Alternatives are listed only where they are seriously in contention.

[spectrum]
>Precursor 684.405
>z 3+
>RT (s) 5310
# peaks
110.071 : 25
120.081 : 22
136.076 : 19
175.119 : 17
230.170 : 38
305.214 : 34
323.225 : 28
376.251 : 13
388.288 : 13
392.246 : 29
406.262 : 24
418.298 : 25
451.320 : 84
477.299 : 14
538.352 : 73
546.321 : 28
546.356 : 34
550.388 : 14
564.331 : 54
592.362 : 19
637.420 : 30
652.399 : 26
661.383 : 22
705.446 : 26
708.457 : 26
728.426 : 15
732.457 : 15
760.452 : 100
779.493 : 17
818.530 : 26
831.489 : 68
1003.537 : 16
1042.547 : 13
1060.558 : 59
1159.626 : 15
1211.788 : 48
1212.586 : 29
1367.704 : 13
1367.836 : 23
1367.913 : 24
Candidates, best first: {"(tmtpro)-ATSPVAN(deam)GGVLAAVSK(tmtpro)": 0.95}
Modified residues: a TMTpro tag on the N-terminus, deamidation on N7 and a TMTpro tag on K16
Chemical formula: C78[13C]14H157N19[15N]4O28
Protein match: Protein KTI12 homolog (Kti12, Q9D1R2)
Organism: Mus musculus
Observed mass: 2050.193 Da
Assignments:
tag ion 305.214
b1 376.251
y1 451.320
b2 477.299
y2 538.352
b3-H2O 546.321
b3 564.331
y3 637.420
b4 661.383
y4 708.457
a5 732.457
b5 760.452
y5 779.493
b6 831.489
b8 1003.537
b9-H2O 1042.547
b9 1060.558
b10 1159.626

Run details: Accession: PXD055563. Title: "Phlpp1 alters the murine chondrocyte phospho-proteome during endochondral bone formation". The biological material was derived from Mus musculus. Sample conditions: material: chondrocytes; extract: total protein (unenriched); fraction: 08. Proteins were proteolysed with trypsin. Acquisition was done on Orbitrap Fusion Lumos.